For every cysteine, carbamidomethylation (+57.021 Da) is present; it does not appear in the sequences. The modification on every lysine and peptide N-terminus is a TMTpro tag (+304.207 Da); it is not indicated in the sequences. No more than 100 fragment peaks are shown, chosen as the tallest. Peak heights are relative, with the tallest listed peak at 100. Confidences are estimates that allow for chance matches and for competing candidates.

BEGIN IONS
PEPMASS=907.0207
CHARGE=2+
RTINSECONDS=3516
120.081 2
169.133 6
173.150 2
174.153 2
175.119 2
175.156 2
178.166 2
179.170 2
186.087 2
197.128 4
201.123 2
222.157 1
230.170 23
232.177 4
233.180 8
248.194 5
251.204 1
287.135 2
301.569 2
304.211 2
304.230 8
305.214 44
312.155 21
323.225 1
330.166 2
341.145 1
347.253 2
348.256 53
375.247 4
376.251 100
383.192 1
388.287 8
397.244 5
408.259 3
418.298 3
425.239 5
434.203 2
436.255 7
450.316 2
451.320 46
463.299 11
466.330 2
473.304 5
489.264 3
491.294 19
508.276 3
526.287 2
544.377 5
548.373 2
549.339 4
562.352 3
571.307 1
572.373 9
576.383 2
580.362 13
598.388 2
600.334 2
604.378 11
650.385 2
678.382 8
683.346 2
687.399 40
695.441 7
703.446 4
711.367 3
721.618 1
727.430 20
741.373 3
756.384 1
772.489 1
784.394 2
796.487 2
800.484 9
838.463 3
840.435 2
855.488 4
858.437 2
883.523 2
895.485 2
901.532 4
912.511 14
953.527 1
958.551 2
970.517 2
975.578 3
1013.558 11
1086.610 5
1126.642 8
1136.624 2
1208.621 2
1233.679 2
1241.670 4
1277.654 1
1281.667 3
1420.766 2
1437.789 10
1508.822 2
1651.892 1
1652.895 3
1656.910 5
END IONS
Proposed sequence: APVDITGQFEK (firm)
Mods: only the fixed ones; Precursor error: -0.6 ppm; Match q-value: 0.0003; Neutral mass: 1812.027 Da; Stretches of unproven order: none
Ion assignments:
b1 376.25
a1 348.26
y1 451.32
cleaved tag 305.21
b4 687.40
internal-PVD 312.16
y3 727.43
y5 912.51
y2 580.36
y6 1013.56
y10 1437.79
b5 800.48
b3 572.37
y7 1126.64
internal-PV-CO 169.13
a3 544.38
internal-PVDI 425.24
b8 1086.61
b2 473.30
y4 855.49
internal-PV 197.13
b6 901.53
y8 1241.67
y4-NH3 838.46
y2-H2O 562.35
internal-TGQ 287.14
internal-PVDIT 526.29
internal-DIT 330.17
b7 958.55
immonium F 120.08
y10-NH3 1420.77
internal-GQ 186.09
internal-TGQF 434.20
b9 1233.68
b6-H2O 883.52
y5-NH3 895.49
a5 772.49

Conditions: The sample comes from Rattus norvegicus. The proteins underwent trypsin digestion. Acquisition: HCD on Orbitrap Fusion.